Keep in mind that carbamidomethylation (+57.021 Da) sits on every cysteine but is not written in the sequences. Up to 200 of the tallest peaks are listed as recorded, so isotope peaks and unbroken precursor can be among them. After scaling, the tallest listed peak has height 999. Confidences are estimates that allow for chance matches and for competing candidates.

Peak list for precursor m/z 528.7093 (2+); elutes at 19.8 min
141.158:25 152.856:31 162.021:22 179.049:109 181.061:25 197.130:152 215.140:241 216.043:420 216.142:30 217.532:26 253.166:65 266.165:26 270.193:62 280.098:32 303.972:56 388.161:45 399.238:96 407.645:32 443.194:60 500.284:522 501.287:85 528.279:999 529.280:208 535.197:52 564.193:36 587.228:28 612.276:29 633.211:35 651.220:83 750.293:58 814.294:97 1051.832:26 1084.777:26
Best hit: EIYSHM(ox)TC
Confidence in the match: 0.99
Not ruled out: none
Formula: C43H65N11O16S2 | Precursor mass error: -1.1 ppm | Share of listed intensity explained: 24% | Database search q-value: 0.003 | Precursor neutral mass: 1055.404 Da | Specificity: one end was not made by the enzyme | Residues the ladder does not order: E1-I2, H5-M6
Identified fragments: y(1) at 179.049, y(2) at 280.098, y(4) at 564.193, y(5) at 651.220, y(6) at 814.294, y(6)++ at 407.645, y(5)-CH4SO at 587.228, y(5)-H2O at 633.211, y(6)-CH4SO at 750.293, b(5)-H2O at 612.276, a(2) at 215.140, internal-YSH at 388.161, internal-YSHM(ox) at 535.197, a(2) iso1 at 216.142

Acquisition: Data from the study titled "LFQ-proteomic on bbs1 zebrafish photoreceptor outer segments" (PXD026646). Origin (species): Danio rerio. Study of the role of Bbs1/BBSome in zebrafish photoreceptor outer segment protein composition. Outer segments were mechanically isolated and sucrose-gradient enriched from adult (5 month) zygotic bbs1 mutants and wild-type sibling controls (4 pooled samples each) and analysed by label-free quantitative proteomics. Outer segments isolated from dissected retinae, sucrose gradient enrichment, iST kit digestion (trypsin), iRT spike-in; nanoLC C18 (M-Class) on Q Exactive HF-X, DDA top20 HCD, label-free quantification. The sample: material: photoreceptor outer segments (retina); genotype: wild type sibling; time: adult, 5 months; extract: sucrose gradient enriched outer segments. The protein sample was treated with trypsin for digestion. How were the ions fragmented? By HCD.